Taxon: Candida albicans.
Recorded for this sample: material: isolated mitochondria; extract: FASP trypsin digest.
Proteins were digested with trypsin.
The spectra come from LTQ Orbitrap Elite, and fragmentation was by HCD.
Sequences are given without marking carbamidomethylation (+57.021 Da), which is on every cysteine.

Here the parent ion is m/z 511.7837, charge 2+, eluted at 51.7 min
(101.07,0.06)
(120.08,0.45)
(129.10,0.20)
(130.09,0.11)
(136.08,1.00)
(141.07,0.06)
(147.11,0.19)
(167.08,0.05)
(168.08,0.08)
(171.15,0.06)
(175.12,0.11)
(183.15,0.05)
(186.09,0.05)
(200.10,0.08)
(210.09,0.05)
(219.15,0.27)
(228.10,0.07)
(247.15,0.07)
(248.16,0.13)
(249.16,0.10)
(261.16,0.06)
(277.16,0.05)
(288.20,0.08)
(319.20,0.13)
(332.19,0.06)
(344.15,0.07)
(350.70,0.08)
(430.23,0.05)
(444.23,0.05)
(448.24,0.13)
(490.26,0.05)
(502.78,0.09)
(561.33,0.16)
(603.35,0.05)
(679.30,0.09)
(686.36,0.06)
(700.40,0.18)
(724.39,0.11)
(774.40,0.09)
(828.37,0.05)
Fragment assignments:
147.11	y(1) +K
248.16	y(2) +T
319.20	y(3) +A
448.24	y(4) +E
561.33	y(5) +L
724.39	y(6) +Y
186.09	b(2) +QG
129.10	y(1)-H2O
130.09	y(1)-NH3
430.23	y(4)-H2O
168.08	b(2)-H2O
444.23	b(4)-H2O
686.36	b(6)-H2O
101.07	a(1)
502.78	parent-H2O^2
249.16	int LY-CO
277.16	int LY
136.08	imm(Y)
Top candidate: QGLYLEATK (confidence 0.99)
Formula: C46H75N11O15; Precursor error: +8.2 ppm; Bonds covered: 7 of 8; Species: Candida albicans; Order taken from the database: Q1-G2